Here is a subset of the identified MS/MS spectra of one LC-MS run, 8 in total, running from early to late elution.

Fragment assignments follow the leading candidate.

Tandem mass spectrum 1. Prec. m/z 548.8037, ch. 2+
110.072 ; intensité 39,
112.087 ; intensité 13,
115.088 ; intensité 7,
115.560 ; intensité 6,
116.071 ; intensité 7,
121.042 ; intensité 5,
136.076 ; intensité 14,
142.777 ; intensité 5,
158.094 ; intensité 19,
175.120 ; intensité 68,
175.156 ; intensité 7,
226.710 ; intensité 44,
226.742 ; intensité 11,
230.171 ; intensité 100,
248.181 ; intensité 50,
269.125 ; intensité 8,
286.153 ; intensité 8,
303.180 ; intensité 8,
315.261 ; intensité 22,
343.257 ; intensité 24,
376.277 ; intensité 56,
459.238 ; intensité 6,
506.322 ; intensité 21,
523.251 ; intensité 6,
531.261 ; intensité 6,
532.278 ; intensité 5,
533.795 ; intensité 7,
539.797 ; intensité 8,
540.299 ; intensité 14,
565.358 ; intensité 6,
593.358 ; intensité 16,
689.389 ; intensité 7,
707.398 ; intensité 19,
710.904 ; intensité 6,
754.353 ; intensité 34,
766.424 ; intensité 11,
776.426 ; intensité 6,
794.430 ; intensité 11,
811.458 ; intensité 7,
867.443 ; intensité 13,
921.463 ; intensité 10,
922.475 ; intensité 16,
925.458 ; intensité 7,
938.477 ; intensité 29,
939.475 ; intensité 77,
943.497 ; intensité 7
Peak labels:
175.120: y1
303.180: y2
754.353: y6
343.257: b1
506.322: b2
593.358: b3
707.398: b4
794.430: b5
158.094: y1-NH3
286.153: y2-NH3
689.389: b4-H2O
776.426: b5-H2O
315.261: a1
565.358: a3
539.797: p-H2O++
112.087: immonium R-NH3
136.076: immonium Y
230.171: cleaved tag
Ranking:
#1 [TMT6plex]-IYSNSQR - 0.99
Calculated mass: 1095.5876 Da
Matched intensity: 46%
Bond coverage: 6 of 6
Stretches of unproven order: none

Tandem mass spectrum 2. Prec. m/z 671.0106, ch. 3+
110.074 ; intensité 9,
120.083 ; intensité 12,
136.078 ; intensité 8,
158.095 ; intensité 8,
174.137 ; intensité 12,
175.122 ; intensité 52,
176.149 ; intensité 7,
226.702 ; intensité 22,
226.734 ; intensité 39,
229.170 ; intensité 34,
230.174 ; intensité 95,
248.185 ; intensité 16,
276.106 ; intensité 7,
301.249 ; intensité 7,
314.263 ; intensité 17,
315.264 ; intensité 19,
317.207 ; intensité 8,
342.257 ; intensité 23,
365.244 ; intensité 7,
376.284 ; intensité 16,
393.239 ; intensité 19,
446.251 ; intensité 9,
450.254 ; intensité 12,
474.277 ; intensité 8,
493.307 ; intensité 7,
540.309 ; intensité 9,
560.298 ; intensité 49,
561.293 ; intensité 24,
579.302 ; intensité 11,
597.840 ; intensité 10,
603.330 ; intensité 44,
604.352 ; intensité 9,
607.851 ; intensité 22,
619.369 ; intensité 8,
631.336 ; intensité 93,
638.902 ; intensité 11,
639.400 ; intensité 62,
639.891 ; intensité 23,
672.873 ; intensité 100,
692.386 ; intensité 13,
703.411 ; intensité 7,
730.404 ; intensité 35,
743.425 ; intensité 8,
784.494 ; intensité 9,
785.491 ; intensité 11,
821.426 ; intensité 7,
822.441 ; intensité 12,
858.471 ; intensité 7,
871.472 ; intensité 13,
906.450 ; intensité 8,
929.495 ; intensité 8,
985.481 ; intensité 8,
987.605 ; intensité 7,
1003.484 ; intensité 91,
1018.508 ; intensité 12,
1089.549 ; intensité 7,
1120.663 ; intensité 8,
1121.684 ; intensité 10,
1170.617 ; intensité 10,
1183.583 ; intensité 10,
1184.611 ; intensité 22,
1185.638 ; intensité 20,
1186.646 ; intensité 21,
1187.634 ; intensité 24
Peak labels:
175.122: y1
450.254: y3
579.302: y4
692.386: y5
821.426: y6
317.207: b1
446.251: b2
560.298: b3
631.336: b4
730.404: b5
858.471: b6
929.495: b7
158.095: y1-NH3
561.293: y4-H2O
1018.508: y8-CH4SO
1089.549: y9-CH4SO
120.083: immonium F
230.174: cleaved tag
Ranking:
#1 [TMT6plex]-SENAVQANM[Oxidation]ELEFQR - 0.99
Calculated mass: 2009.9679 Da
Matched intensity: 34%
Bond coverage: 12 of 14
Stretches of unproven order: N8-M9, F13-Q14

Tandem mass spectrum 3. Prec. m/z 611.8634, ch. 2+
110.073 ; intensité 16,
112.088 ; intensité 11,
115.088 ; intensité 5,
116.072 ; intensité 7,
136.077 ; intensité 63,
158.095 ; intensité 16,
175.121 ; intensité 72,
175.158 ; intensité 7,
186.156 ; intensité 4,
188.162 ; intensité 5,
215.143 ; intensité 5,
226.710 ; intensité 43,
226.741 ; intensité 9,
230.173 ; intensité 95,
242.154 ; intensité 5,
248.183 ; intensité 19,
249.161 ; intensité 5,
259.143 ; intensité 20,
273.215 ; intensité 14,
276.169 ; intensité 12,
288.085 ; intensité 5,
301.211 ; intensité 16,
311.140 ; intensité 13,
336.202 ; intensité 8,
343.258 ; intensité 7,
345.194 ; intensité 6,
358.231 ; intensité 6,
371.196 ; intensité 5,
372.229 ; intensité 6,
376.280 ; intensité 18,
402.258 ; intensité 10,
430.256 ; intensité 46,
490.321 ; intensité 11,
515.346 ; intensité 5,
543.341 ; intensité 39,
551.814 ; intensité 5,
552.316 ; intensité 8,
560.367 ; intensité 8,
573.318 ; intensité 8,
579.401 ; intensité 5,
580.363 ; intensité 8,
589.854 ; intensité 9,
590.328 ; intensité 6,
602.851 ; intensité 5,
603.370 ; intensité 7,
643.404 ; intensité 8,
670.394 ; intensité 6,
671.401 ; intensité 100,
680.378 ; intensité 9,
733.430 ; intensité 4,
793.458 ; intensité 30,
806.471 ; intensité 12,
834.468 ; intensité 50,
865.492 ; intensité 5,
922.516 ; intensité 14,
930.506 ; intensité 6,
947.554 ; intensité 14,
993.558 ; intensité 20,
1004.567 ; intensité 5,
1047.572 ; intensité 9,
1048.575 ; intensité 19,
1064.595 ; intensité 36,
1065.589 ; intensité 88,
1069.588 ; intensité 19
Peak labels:
175.121: y1
276.169: y2
552.316: y4
680.378: y5
922.516: y7
301.211: b1
430.256: b2
543.341: b3
671.401: b4
834.468: b5
947.554: b6
158.095: y1-NH3
259.143: y2-NH3
372.229: y3-NH3
273.215: a1
402.258: a2
515.346: a3
643.404: a4
806.471: a5
602.851: p-H2O++
215.143: int. IT
242.154: int. IQ
371.196: int. EIQ
112.088: immonium R-NH3
136.077: immonium Y
230.173: cleaved tag
Ranking:
#1 [TMT6plex]-AEIQYITR - 0.99
Calculated mass: 1221.6920 Da
Matched intensity: 57%
Bond coverage: 7 of 7
Stretches of unproven order: none

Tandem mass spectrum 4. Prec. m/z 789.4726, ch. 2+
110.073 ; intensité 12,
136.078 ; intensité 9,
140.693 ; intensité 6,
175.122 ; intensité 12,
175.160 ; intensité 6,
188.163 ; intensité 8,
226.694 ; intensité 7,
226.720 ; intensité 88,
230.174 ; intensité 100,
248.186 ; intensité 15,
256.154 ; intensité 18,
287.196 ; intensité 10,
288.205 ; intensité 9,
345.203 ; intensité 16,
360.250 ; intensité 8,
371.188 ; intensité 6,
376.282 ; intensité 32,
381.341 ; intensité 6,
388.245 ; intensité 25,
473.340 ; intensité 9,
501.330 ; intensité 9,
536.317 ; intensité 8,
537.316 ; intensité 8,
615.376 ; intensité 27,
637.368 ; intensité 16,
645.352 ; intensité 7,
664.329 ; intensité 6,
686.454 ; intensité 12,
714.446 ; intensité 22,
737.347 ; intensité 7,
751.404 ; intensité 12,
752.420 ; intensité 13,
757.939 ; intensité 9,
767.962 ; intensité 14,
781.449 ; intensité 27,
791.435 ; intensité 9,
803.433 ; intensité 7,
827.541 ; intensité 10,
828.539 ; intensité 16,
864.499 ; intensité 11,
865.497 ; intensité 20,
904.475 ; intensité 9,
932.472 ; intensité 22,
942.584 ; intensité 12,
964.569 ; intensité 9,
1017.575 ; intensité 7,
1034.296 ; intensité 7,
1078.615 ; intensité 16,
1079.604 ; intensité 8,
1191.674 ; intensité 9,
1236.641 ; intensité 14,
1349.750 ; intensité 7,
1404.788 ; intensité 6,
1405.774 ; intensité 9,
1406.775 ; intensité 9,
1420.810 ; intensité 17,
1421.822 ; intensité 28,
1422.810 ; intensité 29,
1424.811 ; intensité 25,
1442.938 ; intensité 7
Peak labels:
376.282: y1
536.317: y2
637.368: y3
751.404: y4
864.499: y5
287.196: b1
388.245: b2
501.330: b3
615.376: b4
714.446: b5
827.541: b6
360.250: a2
473.340: a3
686.454: a5
230.174: cleaved tag
Ranking:
#1 [TMT6plex]-GTINVLNTC[Carbamidomethyl]K[TMT6plex] - 0.99
Calculated mass: 1576.9013 Da
Matched intensity: 34%
Bond coverage: 9 of 9
Stretches of unproven order: none

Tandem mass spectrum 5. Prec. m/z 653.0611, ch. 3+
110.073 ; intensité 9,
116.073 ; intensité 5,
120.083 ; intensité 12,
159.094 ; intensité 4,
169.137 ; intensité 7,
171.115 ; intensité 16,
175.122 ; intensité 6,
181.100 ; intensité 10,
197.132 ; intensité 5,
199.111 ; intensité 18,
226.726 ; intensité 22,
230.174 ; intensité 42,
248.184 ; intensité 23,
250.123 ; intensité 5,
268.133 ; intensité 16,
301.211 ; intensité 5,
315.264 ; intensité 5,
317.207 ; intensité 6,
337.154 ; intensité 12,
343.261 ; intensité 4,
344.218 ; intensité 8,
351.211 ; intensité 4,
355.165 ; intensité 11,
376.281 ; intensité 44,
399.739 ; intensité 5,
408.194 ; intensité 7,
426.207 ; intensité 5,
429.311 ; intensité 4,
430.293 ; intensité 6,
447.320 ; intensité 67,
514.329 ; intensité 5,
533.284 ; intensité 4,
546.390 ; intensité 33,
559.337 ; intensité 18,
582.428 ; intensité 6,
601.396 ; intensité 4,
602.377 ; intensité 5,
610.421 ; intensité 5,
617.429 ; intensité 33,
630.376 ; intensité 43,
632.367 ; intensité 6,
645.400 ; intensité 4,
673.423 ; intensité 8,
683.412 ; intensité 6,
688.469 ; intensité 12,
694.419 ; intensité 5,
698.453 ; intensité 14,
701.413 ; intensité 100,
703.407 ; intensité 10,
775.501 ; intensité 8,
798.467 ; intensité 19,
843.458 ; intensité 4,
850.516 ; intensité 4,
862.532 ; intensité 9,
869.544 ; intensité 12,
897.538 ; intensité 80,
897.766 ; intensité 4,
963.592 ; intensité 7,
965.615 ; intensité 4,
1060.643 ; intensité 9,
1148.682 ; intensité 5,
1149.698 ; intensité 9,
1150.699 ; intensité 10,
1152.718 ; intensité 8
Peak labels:
376.281: y1
447.320: y2
546.390: y3
617.429: y4
688.469: y5
775.501: y6
862.532: y7
1060.643: y9
317.207: b1
430.293: b2
559.337: b3
630.376: b4
701.413: b5
798.467: b6
897.538: b7
429.311: y2-H2O
602.377: a4
673.423: a5
869.544: a7
169.137: int. PV-CO
171.115: int. AV
181.100: int. PT-H2O
197.132: int. PV
199.111: int. PT
230.174: cleaved tag
Ranking:
#1 [TMT6plex]-SIEAAPVPTSSAAVAK[TMT6plex] - 0.99
Calculated mass: 1956.1297 Da
Matched intensity: 68%
Bond coverage: 14 of 15
Stretches of unproven order: P8-T9
Probable second peptide in the scan: [TMT6plex]-NIGVGGFGK[TMT6plex] (2+), giving b3 514.329, y5 694.419, y7 850.516, y8 963.592

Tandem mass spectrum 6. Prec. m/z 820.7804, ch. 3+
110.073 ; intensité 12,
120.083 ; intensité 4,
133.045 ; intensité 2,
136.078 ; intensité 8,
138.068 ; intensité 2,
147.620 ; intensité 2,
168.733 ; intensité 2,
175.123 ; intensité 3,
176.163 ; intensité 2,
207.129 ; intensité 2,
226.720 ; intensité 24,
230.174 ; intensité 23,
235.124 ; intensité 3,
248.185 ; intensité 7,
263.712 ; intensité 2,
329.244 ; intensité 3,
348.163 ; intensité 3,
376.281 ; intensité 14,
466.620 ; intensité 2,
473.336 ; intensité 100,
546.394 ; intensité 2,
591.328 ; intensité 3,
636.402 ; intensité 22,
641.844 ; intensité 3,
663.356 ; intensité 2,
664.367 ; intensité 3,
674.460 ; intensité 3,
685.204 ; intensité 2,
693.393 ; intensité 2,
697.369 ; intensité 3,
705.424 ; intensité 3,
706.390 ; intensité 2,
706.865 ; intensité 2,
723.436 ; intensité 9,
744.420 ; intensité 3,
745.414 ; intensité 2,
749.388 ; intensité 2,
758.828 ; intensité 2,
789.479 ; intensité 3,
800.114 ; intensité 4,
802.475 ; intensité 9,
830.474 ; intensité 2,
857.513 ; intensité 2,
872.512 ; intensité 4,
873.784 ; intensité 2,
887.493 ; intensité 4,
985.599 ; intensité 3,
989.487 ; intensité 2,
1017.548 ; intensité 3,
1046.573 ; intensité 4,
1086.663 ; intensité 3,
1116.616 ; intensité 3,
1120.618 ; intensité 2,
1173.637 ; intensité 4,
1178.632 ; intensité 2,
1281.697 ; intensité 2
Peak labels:
376.281: y1
546.394: y3
674.460: y4
789.479: y5
887.493: y14++
329.244: b1
744.420: b5
857.513: b6
1017.548: b7
1116.616: b8
1173.637: b9
706.390: b11++
872.512: y6-CH4SO
985.599: y7-CH4SO
1086.663: y8-CH4SO
664.367: y10-NH3++
697.369: b11-H2O++
110.073: immonium H
133.045: immonium C(cam)
230.174: cleaved tag
745.414: b5 isotope
Ranking:
#1 [TMT6plex]-VETQGIC[Carbamidomethyl]VGHTLM[Oxidation]DQGLK[TMT6plex] - 0.99
Calculated mass: 2459.2918 Da
Matched intensity: 29%
Bond coverage: 12 of 17
Stretches of unproven order: E2-Q4, H10-T11, L12-M13, G16-L17

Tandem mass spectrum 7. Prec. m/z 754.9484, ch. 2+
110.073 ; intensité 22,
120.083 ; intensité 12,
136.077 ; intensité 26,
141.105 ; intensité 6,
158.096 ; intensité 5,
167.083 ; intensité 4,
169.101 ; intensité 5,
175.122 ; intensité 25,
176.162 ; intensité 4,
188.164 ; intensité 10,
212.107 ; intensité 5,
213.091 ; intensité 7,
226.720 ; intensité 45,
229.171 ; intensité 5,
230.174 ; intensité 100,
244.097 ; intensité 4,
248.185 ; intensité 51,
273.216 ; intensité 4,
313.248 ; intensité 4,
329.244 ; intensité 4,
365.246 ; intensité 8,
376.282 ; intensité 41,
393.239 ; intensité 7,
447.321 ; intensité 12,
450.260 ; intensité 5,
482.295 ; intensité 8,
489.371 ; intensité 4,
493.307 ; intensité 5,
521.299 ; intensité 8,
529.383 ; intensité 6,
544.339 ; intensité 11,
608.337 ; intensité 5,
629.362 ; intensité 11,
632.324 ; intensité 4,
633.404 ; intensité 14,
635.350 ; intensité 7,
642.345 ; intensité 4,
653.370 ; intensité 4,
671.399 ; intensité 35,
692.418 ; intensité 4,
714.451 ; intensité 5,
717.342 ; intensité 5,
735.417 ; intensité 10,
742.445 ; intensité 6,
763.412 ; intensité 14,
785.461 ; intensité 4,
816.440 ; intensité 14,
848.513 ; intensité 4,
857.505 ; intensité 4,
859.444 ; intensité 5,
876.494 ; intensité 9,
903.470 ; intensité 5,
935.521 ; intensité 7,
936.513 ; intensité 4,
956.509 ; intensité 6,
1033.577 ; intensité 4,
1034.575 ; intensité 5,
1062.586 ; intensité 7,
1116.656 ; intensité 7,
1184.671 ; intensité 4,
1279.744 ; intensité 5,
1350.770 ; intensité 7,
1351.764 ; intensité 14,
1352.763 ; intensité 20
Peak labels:
376.282: y1
447.321: y2
633.404: y3
1116.656: y8
393.239: b1
450.260: b2
521.299: b3
635.350: b4
763.412: b5
876.494: b6
1062.586: b7
365.246: a1
493.307: a3
735.417: a5
1034.575: a7
136.077: immonium Y
230.174: cleaved tag
Ranking:
#1 [TMT6plex]-YGANQLWAK[TMT6plex] - 0.99
Calculated mass: 1507.8553 Da
Matched intensity: 39%
Bond coverage: 8 of 8
Stretches of unproven order: none

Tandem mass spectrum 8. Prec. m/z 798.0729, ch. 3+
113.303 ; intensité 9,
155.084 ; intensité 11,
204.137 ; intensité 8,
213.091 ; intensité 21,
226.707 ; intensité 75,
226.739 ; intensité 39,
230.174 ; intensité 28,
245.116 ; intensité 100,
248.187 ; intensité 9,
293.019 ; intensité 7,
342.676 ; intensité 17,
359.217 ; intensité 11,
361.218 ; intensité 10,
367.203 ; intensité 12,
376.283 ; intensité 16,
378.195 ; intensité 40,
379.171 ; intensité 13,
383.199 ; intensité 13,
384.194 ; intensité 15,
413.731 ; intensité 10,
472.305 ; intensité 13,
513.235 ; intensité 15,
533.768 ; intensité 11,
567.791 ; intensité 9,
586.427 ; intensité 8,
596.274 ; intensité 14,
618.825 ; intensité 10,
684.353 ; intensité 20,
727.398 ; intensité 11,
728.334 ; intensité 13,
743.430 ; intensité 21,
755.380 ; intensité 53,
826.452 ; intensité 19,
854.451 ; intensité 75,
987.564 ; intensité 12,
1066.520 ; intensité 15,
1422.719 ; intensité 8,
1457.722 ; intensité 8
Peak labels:
245.116: y2
361.218: b1
342.676: b4++
755.380: b5
378.195: b5++
854.451: b6
533.768: b8++
618.825: b10++
826.452: a6
155.084: int. PG
213.091: int. PD
383.199: int. AVPD
384.194: int. PGTQ
513.235: int. PGTQE
230.174: cleaved tag
Ranking:
#1 [TMT6plex]-MHGEAVPDLGLAPGTQETNPE - 0.90
Calculated mass: 2391.1579 Da
Matched intensity: 55%
Bond coverage: 7 of 20
Stretches of unproven order: H2-E4, P7-D8, L9-G10, L11-N19, P20-E21

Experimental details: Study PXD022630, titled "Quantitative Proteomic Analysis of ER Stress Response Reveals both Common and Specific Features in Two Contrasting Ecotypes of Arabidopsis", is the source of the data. Sampled organism(s): Arabidopsis thaliana. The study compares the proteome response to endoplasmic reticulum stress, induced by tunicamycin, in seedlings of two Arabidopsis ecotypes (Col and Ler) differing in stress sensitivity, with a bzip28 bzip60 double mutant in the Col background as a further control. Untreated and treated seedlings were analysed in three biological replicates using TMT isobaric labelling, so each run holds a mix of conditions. Experimental condition: material: whole seedlings. Protease used: trypsin. Run on Q Exactive, fragmented with HCD.